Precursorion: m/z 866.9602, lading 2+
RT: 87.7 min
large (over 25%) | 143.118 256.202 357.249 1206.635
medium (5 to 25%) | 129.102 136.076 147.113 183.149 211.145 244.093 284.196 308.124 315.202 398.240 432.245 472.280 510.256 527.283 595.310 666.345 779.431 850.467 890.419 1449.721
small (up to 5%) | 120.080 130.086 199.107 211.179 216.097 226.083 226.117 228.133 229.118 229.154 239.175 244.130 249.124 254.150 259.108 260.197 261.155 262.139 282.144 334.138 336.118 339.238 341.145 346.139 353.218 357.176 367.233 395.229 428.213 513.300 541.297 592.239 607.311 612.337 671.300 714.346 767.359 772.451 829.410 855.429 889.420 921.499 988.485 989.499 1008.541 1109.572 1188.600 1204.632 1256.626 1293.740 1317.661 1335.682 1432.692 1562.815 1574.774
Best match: [Carbamidomethyl]-IINEPTSAALAYGLDK, probability 75%
What each peak is: 129.102 -> y1-H2O | 130.086 -> y1-NH3 | 136.076 -> Imm-Y | 143.118 -> a1 | 147.113 -> y1 | 199.107 -> PT internal | 216.097 -> NE-CO internal | 226.083 -> NE-H2O internal | 228.133 -> IN internal | 229.118 -> LD internal | 244.093 -> NE internal | 244.130 -> y2-H2O | 256.202 -> a2 | 262.139 -> y2 | 284.196 -> b2 | 341.145 -> NEP internal | 357.176 -> INE internal | 398.240 -> b3 | 428.213 -> PTSAA internal | 432.245 -> y4 | 510.256 -> b4-NH3 | 527.283 -> b4 | 541.297 -> PTSAAL internal | 595.310 -> y5 | 607.311 -> b5-NH3 | 666.345 -> y6 | 779.431 -> y7 | 850.467 -> y8 | 921.499 -> y9 | 1008.541 -> y10 | 1206.635 -> y12 | 1317.661 -> y13-H2O | 1335.682 -> y13 | 1432.692 -> y14-NH3 | 1449.721 -> y14 | 1562.815 -> y15

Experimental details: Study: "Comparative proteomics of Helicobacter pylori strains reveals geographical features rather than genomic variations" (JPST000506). Recorded for this sample: organism: Helicobacter pylori. Proteins were subjected to digestion with trypsin.